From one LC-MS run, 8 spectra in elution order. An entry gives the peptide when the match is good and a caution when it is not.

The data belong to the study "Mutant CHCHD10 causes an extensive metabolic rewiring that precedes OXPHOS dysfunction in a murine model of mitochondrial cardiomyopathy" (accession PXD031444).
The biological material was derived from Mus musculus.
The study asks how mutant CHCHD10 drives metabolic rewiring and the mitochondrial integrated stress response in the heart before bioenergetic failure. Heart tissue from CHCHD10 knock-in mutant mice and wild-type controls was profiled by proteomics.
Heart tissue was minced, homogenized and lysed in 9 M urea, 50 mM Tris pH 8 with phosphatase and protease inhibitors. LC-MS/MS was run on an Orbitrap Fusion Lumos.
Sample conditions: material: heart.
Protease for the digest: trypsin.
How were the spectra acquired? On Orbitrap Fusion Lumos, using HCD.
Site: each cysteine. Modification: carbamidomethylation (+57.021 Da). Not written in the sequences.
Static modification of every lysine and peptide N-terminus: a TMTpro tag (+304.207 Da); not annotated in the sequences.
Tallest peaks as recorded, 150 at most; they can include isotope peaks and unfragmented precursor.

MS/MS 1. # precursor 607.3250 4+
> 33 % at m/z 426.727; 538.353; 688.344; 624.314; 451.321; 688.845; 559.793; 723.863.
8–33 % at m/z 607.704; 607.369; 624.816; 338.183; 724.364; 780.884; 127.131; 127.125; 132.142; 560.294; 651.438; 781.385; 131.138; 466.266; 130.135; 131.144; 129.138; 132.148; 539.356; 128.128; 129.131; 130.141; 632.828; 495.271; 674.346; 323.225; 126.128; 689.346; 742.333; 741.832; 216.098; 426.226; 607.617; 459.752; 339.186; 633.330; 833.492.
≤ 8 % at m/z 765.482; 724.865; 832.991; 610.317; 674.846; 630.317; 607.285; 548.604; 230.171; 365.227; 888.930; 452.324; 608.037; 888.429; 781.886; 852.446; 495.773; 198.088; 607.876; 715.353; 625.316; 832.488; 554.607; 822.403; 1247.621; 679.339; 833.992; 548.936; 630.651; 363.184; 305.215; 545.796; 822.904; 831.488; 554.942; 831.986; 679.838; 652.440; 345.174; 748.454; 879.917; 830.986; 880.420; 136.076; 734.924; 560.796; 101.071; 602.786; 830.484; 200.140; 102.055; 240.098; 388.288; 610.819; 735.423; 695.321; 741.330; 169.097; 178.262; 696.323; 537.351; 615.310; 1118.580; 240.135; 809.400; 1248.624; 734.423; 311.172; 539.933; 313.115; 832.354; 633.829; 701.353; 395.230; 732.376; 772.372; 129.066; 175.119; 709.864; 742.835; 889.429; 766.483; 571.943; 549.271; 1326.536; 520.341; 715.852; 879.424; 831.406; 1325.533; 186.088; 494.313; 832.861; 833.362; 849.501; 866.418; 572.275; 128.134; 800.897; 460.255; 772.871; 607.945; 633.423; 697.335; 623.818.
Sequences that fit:
1. RQAEEAEEQANTNLSK (99%)
PTMs: only the fixed ones | Monoisotopic mass: 2425.2694 Da | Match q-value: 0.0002
Peak assignments:
- immonium Q, 101.071
- immonium E, 102.055
- tag reporter, 126.128
- tag reporter, 127.125
- tag reporter, 127.131
- tag reporter, 128.128
- tag reporter, 128.134
- tag reporter, 129.131
- tag reporter, 129.138
- tag reporter, 130.135
- tag reporter, 130.141
- tag reporter, 131.138
- tag reporter, 131.144
- tag reporter, 132.142
- tag reporter, 132.148
- AN internal, 186.088
- NT-H2O internal, 198.088
- NT internal, 216.098
- cleaved tag, 305.215
- b4 2+, 395.230
- y1, 451.321
- y1 M+1, 452.324
- b5 2+, 459.752
- b5 2+ M+1, 460.255
- b6 2+, 495.271
- b6 2+ M+1, 495.773
- y2-H2O, 520.341
- y2, 538.353
- y2 M+1, 539.356
- b7 2+, 559.793
- b7 2+ M+1, 560.294
- b7 2+ M+2, 560.796
- b8-H2O 2+, 615.310
- b8 2+, 624.314
- b8 2+ M+1, 624.816
- b8 2+ M+2, 625.316
- y3-H2O, 633.423
- y3, 651.438
- y3 M+1, 652.440
- b9-H2O 2+, 679.339
- b9-H2O 2+ M+1, 679.838
- b9 2+, 688.344
- b9 2+ M+1, 688.845
- b9 2+ M+2, 689.346
- b10-NH3 2+, 715.353
- b10-NH3 2+ M+1, 715.852
- b10 2+, 723.863
- b10 2+ M+1, 724.364
- b10 2+ M+2, 724.865
- y4-NH3, 748.454
- y4, 765.482
- y4 M+1, 766.483
- b11-NH3 2+, 772.372
- b11-NH3 2+ M+1, 772.871
- b11 2+, 780.884
- b11 2+ M+1, 781.385
- b11 2+ M+2, 781.886
- b12-H2O 2+, 822.403
- b12-H2O 2+ M+1, 822.904
- b12 2+, 831.406
- y5-NH3, 849.501
- b13-H2O 2+, 879.424
- b13-NH3 2+, 879.917
- b13-NH3 2+ M+1, 880.420
- b13 2+, 888.429
- b13 2+ M+1, 888.930
- b13 2+ M+2, 889.429
- b7, 1118.580
- b8, 1247.621
- b8 M+1, 1248.624

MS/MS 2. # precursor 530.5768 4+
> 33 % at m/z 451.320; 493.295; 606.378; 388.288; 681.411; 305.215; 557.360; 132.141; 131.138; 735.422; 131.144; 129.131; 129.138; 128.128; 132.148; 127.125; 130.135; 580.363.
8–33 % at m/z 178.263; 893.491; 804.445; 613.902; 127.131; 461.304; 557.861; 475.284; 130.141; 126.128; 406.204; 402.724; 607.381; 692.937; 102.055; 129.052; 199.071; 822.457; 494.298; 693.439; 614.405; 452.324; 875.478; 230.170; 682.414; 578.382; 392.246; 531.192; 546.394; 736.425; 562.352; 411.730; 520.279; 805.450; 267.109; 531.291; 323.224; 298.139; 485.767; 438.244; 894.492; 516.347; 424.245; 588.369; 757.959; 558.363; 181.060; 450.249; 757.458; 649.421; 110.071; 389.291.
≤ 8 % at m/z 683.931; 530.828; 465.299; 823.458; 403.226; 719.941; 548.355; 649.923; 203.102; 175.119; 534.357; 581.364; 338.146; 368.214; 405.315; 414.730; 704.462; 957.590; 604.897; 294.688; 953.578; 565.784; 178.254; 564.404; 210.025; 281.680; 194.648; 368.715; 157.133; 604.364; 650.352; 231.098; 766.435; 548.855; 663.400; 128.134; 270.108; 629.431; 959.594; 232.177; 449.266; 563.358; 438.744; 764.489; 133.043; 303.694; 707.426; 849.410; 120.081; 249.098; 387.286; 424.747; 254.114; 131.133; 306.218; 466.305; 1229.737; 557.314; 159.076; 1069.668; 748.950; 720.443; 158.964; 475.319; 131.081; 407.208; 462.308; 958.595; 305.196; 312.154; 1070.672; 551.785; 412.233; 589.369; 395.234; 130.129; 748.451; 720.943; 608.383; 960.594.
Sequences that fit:
1. STIESALKTEK (99%)
PTMs: only the fixed ones | Monoisotopic mass: 2118.2718 Da | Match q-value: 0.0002
Peak assignments:
- immonium E, 102.055
- tag reporter, 126.128
- tag reporter, 127.125
- tag reporter, 127.131
- tag reporter, 128.128
- tag reporter, 128.134
- tag reporter, 129.131
- tag reporter, 129.138
- tag reporter, 130.129
- tag reporter, 130.135
- tag reporter, 130.141
- SA-CO internal, 131.081
- tag reporter, 131.133
- tag reporter, 131.138
- tag reporter, 131.144
- tag reporter, 132.141
- tag reporter, 132.148
- SA internal, 159.076
- TE-CO internal, 203.102
- TE internal, 231.098
- y2-H2O 2+, 281.680
- cleaved tag, 305.215
- cleaved tag M+1, 306.218
- b1, 392.246
- y1, 451.320
- y1 M+1, 452.324
- a2, 465.299
- a2 M+1, 466.305
- b2-H2O, 475.284
- b2, 493.295
- b2 M+1, 494.298
- KT-H2O internal, 516.347
- KT internal, 534.357
- LK internal, 546.394
- y4-H2O 2+, 548.355
- y4-H2O 2+ M+1, 548.855
- y4 2+, 557.360
- y4 2+ M+1, 557.861
- y4 2+ M+2, 558.363
- y2-H2O, 562.352
- y2-H2O M+1, 563.358
- a3, 578.382
- y2, 580.363
- y2 M+1, 581.364
- b3-H2O, 588.369
- b3-H2O M+1, 589.369
- y5-H2O 2+, 604.897
- b3, 606.378
- b3 M+1, 607.381
- b3 M+2, 608.383
- y5 2+, 613.902
- y5 2+ M+1, 614.405
- y6 2+, 649.421
- y6 2+ M+1, 649.923
- y3-H2O, 663.400
- y3, 681.411
- y3 M+1, 682.414
- y7-H2O 2+, 683.931
- y7 2+, 692.937
- y7 2+ M+1, 693.439
- SALK internal, 704.462
- a4, 707.426
- b8 2+, 719.941
- b8 2+ M+1, 720.443
- b8 2+ M+2, 720.943
- b4, 735.422
- b4 M+1, 736.425
- y8-H2O 2+, 748.451
- y8-NH3 2+, 748.950
- y8 2+, 757.458
- y8 2+ M+1, 757.959
- b5-H2O, 804.445
- b5-H2O M+1, 805.450
- b5, 822.457
- b5 M+1, 823.458
- b6-H2O, 875.478
- b6, 893.491
- b6 M+1, 894.492

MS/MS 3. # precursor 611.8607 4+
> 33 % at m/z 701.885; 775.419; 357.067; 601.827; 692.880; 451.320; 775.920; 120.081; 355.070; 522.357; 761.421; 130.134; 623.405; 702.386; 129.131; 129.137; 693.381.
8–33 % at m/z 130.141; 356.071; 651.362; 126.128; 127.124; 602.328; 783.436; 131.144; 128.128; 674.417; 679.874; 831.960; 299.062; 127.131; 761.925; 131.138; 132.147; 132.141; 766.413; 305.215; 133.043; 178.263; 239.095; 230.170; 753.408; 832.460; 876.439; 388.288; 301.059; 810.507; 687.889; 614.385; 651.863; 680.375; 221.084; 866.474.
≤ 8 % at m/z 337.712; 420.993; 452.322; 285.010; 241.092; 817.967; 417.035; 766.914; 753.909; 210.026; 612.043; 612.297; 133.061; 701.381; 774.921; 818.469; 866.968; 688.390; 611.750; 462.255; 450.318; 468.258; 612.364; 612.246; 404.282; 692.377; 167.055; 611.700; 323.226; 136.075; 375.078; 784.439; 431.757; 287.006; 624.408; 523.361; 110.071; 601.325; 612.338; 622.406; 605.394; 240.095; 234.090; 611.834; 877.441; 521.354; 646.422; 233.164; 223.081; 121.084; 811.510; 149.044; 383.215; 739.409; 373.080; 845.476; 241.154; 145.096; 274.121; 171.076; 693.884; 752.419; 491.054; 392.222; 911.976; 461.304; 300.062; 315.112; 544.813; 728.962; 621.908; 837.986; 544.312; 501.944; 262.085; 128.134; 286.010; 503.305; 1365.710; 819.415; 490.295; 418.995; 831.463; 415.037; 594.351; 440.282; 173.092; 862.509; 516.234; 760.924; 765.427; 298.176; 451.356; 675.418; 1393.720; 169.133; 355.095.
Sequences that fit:
1. VENGDGINVKPVYK (75%)
2. VENGDGLNVKPVYK (10%)
The I/L forms fit the peaks equally well.
Peak assignments (top candidate):
- tag reporter, 126.128
- tag reporter, 127.124
- tag reporter, 127.131
- tag reporter, 128.128
- tag reporter, 128.134
- tag reporter, 129.131
- tag reporter, 129.137
- tag reporter, 130.134
- tag reporter, 130.141
- tag reporter, 131.138
- tag reporter, 131.144
- tag reporter, 132.141
- tag reporter, 132.147
- immonium Y, 136.075
- cleaved tag, 305.215
- b1, 404.282
- y1, 451.320
- y1 M+1, 452.322
- y2, 614.385
- y5 2+, 621.908
- y5 2+ M+1, 622.406
- y4, 810.507
- y4 M+1, 811.510
- b10 2+, 817.967
- b10 2+ M+1, 818.469
- b5, 819.415
- y10-NH3 2+, 862.509
- b6, 876.439
- b6 M+1, 877.441

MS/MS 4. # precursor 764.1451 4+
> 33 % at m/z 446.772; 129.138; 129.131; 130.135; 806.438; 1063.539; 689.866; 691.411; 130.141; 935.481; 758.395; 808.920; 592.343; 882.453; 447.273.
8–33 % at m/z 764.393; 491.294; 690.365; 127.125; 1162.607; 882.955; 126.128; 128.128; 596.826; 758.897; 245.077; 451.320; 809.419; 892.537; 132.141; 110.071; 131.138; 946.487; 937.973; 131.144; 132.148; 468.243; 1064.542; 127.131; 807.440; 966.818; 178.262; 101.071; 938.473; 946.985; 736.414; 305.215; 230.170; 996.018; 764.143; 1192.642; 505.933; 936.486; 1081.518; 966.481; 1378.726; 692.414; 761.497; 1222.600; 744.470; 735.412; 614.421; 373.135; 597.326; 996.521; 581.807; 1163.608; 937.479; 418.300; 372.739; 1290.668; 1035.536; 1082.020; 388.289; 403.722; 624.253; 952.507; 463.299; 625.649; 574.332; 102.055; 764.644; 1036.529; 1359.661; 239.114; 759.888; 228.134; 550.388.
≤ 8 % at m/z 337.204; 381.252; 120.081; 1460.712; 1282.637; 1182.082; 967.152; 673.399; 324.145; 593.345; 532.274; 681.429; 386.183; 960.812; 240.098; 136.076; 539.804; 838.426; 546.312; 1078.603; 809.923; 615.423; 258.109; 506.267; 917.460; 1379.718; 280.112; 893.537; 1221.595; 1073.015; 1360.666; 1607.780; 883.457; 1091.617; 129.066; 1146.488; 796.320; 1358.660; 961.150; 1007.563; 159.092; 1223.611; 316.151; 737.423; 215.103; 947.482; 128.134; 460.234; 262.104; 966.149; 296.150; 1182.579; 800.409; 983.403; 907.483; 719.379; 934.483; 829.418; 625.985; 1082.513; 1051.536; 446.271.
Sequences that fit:
1. WTVDEQVQFTHWNADMPGRK (99%)
PTMs: only the fixed ones | Monoisotopic mass: 3052.5475 Da | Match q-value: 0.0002
Peak assignments:
- immonium Q, 101.071
- immonium E, 102.055
- immonium H, 110.071
- immonium F, 120.081
- tag reporter, 126.128
- tag reporter, 127.125
- tag reporter, 127.131
- tag reporter, 128.128
- tag reporter, 128.134
- tag reporter, 129.131
- tag reporter, 129.138
- tag reporter, 130.135
- tag reporter, 130.141
- tag reporter, 131.138
- tag reporter, 131.144
- tag reporter, 132.141
- tag reporter, 132.148
- immonium W, 159.092
- VD internal, 215.103
- QV internal, 228.134
- TH internal, 239.114
- EQ-H2O internal, 240.098
- DE internal, 245.077
- EQ internal, 258.109
- HW-CO internal, 296.150
- cleaved tag, 305.215
- TVD internal, 316.151
- HW internal, 324.145
- y4-NH3 2+, 372.739
- DEQ internal, 373.135
- y4 2+, 381.252
- FTH internal, 386.183
- y5 2+, 446.772
- y5 2+ M+1, 447.273
- y1, 451.320
- a1, 463.299
- b1, 491.294
- y10 3+, 505.933
- y10 3+ M+1, 506.267
- y7 2+, 539.804
- b2-H2O, 574.332
- b2, 592.343
- b2 M+1, 593.345
- y8 2+, 596.826
- y8 2+ M+1, 597.326
- b3-H2O, 673.399
- y9 2+, 689.866
- y9 2+ M+1, 690.365
- b3, 691.411
- b3 M+1, 692.414
- y4-NH3, 744.470
- y10 2+, 758.395
- y10 2+ M+1, 758.897
- precursor-NH3 4+, 759.888
- y4, 761.497
- precursor 4+, 764.143
- precursor 4+ M+1, 764.393
- precursor 4+ M+2, 764.644
- y11-NH3 2+, 800.409
- b4, 806.438
- b4 M+1, 807.440
- y11 2+, 808.920
- y11 2+ M+1, 809.419
- y11 2+ M+2, 809.923
- b11-H2O 2+, 829.418
- b11 2+, 838.426
- y12 2+, 882.453
- y12 2+ M+1, 882.955
- y12 2+ M+2, 883.457
- y5, 892.537
- y5 M+1, 893.537
- a5, 907.483
- b5, 935.481
- b5 M+1, 936.486
- y13-NH3 2+, 937.973
- y13-NH3 2+ M+1, 938.473
- y13 2+, 946.487
- y13 2+ M+1, 946.985
- y13 2+ M+2, 947.482
- y14 2+, 996.018
- y14 2+ M+1, 996.521
- y6, 1007.563
- y15-NH3 2+, 1051.536
- b6, 1063.539
- b6 M+1, 1064.542
- b15-NH3 2+, 1073.015
- y7, 1078.603
- b15 2+, 1081.518
- b15 2+ M+1, 1082.020
- b15 2+ M+2, 1082.513
- b7, 1162.607
- b7 M+1, 1163.608
- y17 2+, 1182.082
- y17 2+ M+1, 1182.579
- y8, 1192.642
- y18-H2O 2+, 1222.600
- b8, 1290.668
- y9, 1378.726
- y9 M+1, 1379.718

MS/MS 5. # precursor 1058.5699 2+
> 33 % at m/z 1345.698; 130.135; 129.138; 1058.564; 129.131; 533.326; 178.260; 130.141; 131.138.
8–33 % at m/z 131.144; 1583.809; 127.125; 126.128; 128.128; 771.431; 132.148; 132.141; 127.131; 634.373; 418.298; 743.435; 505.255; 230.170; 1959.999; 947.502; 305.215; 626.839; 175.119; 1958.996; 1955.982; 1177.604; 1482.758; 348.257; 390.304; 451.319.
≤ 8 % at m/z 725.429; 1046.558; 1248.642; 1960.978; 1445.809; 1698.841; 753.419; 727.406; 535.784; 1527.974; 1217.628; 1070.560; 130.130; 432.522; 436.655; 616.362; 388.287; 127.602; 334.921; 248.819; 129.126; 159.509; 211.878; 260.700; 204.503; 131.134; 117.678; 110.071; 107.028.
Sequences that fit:
1. LDTHPAMVTVLEMGAAR (99%)
PTMs: only the fixed ones | Monoisotopic mass: 2115.1141 Da | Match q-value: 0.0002
Peak assignments:
- immonium H, 110.071
- tag reporter, 126.128
- tag reporter, 127.125
- tag reporter, 127.131
- tag reporter, 128.128
- tag reporter, 129.126
- tag reporter, 129.131
- tag reporter, 129.138
- tag reporter, 130.130
- tag reporter, 130.135
- tag reporter, 130.141
- tag reporter, 131.134
- tag reporter, 131.138
- tag reporter, 131.144
- tag reporter, 132.141
- tag reporter, 132.148
- y1, 175.119
- cleaved tag, 305.215
- a1, 390.304
- b1, 418.298
- y5, 505.255
- b2, 533.326
- b3-H2O, 616.362
- b9-H2O 2+, 626.839
- b3, 634.373
- a4, 743.435
- b4-H2O, 753.419
- b4, 771.431
- y9, 947.502
- y10, 1046.558
- precursor 2+, 1058.564
- b7, 1070.560
- y11, 1177.604
- y12, 1248.642
- y13, 1345.698
- y14, 1482.758
- y15, 1583.809
- y16, 1698.841

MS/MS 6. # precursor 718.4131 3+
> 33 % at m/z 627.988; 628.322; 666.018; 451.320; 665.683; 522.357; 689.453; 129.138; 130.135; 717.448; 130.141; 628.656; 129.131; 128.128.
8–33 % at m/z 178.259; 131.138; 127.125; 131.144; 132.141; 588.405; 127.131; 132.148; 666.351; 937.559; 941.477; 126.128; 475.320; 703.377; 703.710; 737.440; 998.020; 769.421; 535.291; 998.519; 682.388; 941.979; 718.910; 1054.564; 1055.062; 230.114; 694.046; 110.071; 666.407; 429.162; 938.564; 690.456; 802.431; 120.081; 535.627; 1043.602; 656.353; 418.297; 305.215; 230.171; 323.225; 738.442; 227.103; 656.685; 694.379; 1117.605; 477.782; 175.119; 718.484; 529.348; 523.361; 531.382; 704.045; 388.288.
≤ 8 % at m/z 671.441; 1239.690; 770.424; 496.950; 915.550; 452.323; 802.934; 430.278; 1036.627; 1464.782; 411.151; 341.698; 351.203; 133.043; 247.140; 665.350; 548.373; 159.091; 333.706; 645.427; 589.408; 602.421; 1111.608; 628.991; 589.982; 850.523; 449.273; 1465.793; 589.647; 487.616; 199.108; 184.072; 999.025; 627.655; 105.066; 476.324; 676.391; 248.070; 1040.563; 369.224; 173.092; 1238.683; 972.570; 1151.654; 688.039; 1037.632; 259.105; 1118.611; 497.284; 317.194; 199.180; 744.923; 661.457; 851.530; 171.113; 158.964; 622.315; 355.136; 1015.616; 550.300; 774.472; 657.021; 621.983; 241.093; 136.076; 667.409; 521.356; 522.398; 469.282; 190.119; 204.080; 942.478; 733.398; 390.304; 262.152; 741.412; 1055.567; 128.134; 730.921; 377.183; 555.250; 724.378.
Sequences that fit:
1. GLLTPESDVSIAHVLAAR (99%)
PTMs: only the fixed ones | Monoisotopic mass: 2152.2177 Da | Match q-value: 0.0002
Peak assignments:
- immonium H, 110.071
- tag reporter, 126.128
- tag reporter, 127.125
- tag reporter, 127.131
- tag reporter, 128.128
- tag reporter, 128.134
- tag reporter, 129.131
- tag reporter, 129.138
- tag reporter, 130.135
- tag reporter, 130.141
- tag reporter, 131.138
- tag reporter, 131.144
- tag reporter, 132.141
- tag reporter, 132.148
- y1, 175.119
- cleaved tag, 305.215
- y3, 317.194
- y6 2+, 333.706
- y7 2+, 369.224
- PESD internal, 429.162
- y4, 430.278
- y9 2+, 469.282
- b2, 475.320
- b2 M+1, 476.324
- y5, 529.348
- b3, 588.405
- b3 M+1, 589.408
- a4, 661.457
- y6, 666.407
- y6 M+1, 667.409
- b4-H2O, 671.441
- b4, 689.453
- b4 M+1, 690.456
- y14-NH3 2+, 724.378
- y7, 737.440
- y7 M+1, 738.442
- y8, 850.523
- y8 M+1, 851.530
- b6, 915.550
- y9, 937.559
- y9 M+1, 938.564
- y10, 1036.627
- y10 M+1, 1037.632
- b8, 1117.605
- b8 M+1, 1118.611
- y11, 1151.654
- y12, 1238.683
- y14, 1464.782
- y14 M+1, 1465.793

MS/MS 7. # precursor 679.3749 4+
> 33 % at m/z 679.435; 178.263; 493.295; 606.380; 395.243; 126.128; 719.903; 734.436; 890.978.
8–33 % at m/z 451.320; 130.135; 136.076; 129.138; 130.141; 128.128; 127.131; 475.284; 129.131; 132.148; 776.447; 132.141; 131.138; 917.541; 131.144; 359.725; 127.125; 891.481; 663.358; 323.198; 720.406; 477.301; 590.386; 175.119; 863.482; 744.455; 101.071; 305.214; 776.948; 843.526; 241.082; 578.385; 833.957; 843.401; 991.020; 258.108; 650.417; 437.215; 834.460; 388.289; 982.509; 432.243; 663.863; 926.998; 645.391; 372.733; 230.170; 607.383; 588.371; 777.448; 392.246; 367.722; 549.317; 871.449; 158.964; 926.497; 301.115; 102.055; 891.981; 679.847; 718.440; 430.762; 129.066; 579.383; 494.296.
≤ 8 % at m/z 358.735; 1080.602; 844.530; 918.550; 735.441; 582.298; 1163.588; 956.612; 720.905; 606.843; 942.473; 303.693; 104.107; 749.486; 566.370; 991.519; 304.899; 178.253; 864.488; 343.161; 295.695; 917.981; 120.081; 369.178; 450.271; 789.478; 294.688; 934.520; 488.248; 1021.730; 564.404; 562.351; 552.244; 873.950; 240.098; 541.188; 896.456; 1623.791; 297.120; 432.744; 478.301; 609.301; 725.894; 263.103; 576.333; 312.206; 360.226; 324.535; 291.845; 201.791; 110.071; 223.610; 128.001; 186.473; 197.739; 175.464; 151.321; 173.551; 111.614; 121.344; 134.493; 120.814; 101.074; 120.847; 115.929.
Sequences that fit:
1. STLQEANDILNNLKDFDR (99%)
PTMs: only the fixed ones | Monoisotopic mass: 2713.4532 Da | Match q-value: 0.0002
Peak assignments:
- immonium Q, 101.071
- immonium E, 102.055
- immonium F, 120.081
- tag reporter, 126.128
- tag reporter, 127.125
- tag reporter, 127.131
- tag reporter, 128.128
- tag reporter, 129.131
- tag reporter, 129.138
- tag reporter, 130.135
- tag reporter, 130.141
- tag reporter, 131.138
- tag reporter, 131.144
- tag reporter, 132.141
- tag reporter, 132.148
- y1, 175.119
- AND internal, 301.115
- cleaved tag, 305.214
- NDI internal, 343.161
- b1, 392.246
- y3, 437.215
- b2-H2O, 475.284
- b2, 493.295
- b2 M+1, 494.296
- y6 2+, 549.317
- y4, 552.244
- a3, 578.385
- a3 M+1, 579.383
- b3-H2O, 588.371
- b3, 606.380
- b3 M+1, 607.383
- y8 2+, 663.358
- y8 2+ M+1, 663.863
- y9 2+, 719.903
- y9 2+ M+1, 720.406
- y9 2+ M+2, 720.905
- b4, 734.436
- b4 M+1, 735.441
- y10 2+, 776.447
- y10 2+ M+1, 776.948
- y10 2+ M+2, 777.448
- y11 2+, 833.957
- y11 2+ M+1, 834.460
- b5, 863.482
- b5 M+1, 864.488
- y12 2+, 890.978
- y12 2+ M+1, 891.481
- y12 2+ M+2, 891.981
- y13-NH3 2+, 917.981
- y13 2+, 926.497
- y13 2+ M+1, 926.998
- b6, 934.520
- y14-NH3 2+, 982.509
- y14 2+, 991.020
- y14 2+ M+1, 991.519
- y6-NH3, 1080.602
- b8, 1163.588

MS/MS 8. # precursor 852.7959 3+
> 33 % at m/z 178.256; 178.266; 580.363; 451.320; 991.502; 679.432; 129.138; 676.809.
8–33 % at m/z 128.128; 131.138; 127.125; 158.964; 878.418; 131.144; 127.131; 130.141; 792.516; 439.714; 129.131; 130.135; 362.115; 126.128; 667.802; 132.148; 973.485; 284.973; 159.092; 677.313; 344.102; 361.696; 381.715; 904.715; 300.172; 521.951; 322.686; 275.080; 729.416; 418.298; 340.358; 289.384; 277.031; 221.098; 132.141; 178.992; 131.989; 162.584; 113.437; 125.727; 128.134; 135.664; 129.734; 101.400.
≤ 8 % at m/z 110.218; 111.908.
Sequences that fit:
1. QDENSICNSLLWLVEK (90%)
PTMs: only the fixed ones | Monoisotopic mass: 2555.3551 Da | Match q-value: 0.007
Peak assignments:
- tag reporter, 126.128
- tag reporter, 127.125
- tag reporter, 127.131
- tag reporter, 128.128
- tag reporter, 128.134
- tag reporter, 129.131
- tag reporter, 129.138
- tag reporter, 130.135
- tag reporter, 130.141
- tag reporter, 131.138
- tag reporter, 131.144
- tag reporter, 132.141
- tag reporter, 132.148
- immonium W, 159.092
- CNS-H2O internal, 344.102
- CNS internal, 362.115
- y1, 451.320
- y2, 580.363
- y3, 679.432
- y4, 792.516
- b5, 878.418
- b6-H2O, 973.485
- b6, 991.502